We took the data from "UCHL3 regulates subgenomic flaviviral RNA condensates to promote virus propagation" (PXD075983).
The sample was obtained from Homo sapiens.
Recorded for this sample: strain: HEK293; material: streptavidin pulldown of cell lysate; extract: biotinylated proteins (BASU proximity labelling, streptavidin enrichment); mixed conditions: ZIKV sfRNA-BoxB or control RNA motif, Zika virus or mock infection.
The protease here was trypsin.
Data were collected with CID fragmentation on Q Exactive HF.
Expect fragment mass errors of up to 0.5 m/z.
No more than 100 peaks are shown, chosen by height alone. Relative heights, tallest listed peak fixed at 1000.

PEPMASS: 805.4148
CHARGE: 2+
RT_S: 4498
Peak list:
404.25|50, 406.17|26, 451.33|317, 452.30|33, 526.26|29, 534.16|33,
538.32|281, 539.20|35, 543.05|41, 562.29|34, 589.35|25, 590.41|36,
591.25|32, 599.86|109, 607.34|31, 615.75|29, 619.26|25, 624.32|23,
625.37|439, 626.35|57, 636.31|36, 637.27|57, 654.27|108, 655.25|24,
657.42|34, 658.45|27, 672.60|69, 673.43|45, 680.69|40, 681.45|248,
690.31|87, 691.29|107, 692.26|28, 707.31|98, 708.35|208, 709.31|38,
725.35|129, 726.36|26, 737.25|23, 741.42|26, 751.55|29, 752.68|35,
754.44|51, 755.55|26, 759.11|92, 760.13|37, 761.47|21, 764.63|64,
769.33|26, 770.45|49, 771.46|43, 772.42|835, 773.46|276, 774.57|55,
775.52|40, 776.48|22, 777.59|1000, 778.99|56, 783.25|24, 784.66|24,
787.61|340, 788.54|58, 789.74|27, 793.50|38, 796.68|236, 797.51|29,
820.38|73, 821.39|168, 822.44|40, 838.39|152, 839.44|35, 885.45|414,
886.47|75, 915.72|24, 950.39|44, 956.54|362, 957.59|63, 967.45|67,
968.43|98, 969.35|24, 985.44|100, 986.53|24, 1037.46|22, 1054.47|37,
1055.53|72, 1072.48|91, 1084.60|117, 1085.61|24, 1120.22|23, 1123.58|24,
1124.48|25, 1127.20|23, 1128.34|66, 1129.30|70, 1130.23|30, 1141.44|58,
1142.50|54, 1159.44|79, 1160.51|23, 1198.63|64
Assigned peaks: [(451.33, "y1"), (538.32, "y2"), (625.37, "y3"), (772.42, "y4"), (885.45, "y5"), (956.54, "y6"), (1084.60, "y7"), (1198.63, "y8"), (599.86, "y8++"), (681.45, "y9++"), (526.26, "b4"), (654.27, "b5"), (725.35, "b6"), (838.39, "b7"), (985.44, "b8"), (1072.48, "b9"), (1159.44, "b10"), (607.34, "y3-H2O"), (754.44, "y4-H2O"), (636.31, "b5-H2O"), (637.27, "b5-NH3"), (707.31, "b6-H2O"), (708.35, "b6-NH3"), (820.38, "b7-H2O"), (821.39, "b7-NH3"), (967.45, "b8-H2O"), (968.43, "b8-NH3"), (1054.47, "b9-H2O"), (1055.53, "b9-NH3"), (796.68, "precursor-H2O++"), (452.30, "y1 13C"), (539.20, "y2 13C"), (626.35, "y3 13C"), (655.25, "b5 13C"), (709.31, "b6-NH3 13C"), (726.36, "b6 13C"), (755.55, "y4-H2O 13C"), (773.46, "y4 13C"), (822.44, "b7-NH3 13C"), (839.44, "b7 13C"), (886.47, "y5 13C"), (957.59, "y6 13C"), (969.35, "b8-NH3 13C"), (986.53, "b8 13C"), (1085.61, "y7 13C"), (1160.51, "b10 13C")]
Peptide candidates:
1. TFYNQAIM[Oxidation]SSK[TMTpro] 0.99
PTMs: oxidation on M8 and a TMTpro tag on K11 | Formula: C65[13C]7H113N15[15N]2O22S | Share of listed intensity explained: 63% | Precursor neutral mass: 1608.815 Da | Order not shown by the fragments: T1-F2